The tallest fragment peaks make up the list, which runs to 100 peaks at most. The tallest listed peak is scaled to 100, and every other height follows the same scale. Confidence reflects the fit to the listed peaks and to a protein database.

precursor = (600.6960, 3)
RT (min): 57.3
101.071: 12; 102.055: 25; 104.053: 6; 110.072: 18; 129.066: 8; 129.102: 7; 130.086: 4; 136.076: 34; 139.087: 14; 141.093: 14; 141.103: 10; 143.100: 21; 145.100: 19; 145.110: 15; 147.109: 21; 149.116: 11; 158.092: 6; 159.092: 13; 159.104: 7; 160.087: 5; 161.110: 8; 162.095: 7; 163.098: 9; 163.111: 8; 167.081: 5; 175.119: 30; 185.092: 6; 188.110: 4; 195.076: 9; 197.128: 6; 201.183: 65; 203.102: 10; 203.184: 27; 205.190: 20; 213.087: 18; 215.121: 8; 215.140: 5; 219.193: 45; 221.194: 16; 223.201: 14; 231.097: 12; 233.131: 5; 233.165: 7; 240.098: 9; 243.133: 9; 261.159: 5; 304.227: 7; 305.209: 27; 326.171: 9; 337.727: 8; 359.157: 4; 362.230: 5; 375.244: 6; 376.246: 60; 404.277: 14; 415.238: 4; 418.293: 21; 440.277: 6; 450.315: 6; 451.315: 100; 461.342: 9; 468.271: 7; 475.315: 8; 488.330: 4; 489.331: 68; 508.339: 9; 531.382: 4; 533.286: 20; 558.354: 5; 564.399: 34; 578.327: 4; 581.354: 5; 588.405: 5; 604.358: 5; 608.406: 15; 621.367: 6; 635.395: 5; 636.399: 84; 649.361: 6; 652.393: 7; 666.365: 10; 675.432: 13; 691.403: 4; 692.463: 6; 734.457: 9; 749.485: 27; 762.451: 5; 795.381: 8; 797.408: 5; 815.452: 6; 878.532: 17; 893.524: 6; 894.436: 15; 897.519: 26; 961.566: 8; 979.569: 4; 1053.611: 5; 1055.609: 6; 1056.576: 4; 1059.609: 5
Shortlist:
* [+304.2054]-ALFLETEQLK[+304.2054] [secure, 99%]
Molecular formula: C69[13C]14H138N18[15N]2O23
Theoretical neutral mass: 1799.0654 Da
Bonds covered: 9 of 9
Taxon: Homo sapiens
Observed mass: 1799.066 Da
Residues the ladder does not order: none
What each peak is:
mz,ion
451.315,y1
564.399,y2
692.463,y3
376.246,b1
489.331,b2
636.399,b3
749.485,b4
878.532,b5
979.569,b6
675.432,y3-NH3
961.566,b6-H2O
461.342,a2
608.406,a3
359.157,int(TEQ)
101.071,Q immonium
102.055,E immonium
305.209,intact tag
Apparently also in the isolation window: [+304.2054]-YIAYLVR (2+, m/z 601.36): y1 175.119, b2 581.354, y5 621.367, b3 652.393, y6 734.457, b4 815.452

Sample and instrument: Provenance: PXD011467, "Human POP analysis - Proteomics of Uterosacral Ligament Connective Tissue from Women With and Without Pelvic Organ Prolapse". The sample comes from Homo sapiens. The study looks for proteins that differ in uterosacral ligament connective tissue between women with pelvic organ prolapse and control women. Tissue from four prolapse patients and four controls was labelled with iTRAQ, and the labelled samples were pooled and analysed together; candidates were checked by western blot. Experimental condition: material: uterosacral ligament connective tissue. Cleavage enzyme: trypsin. Instrument | Q Exactive.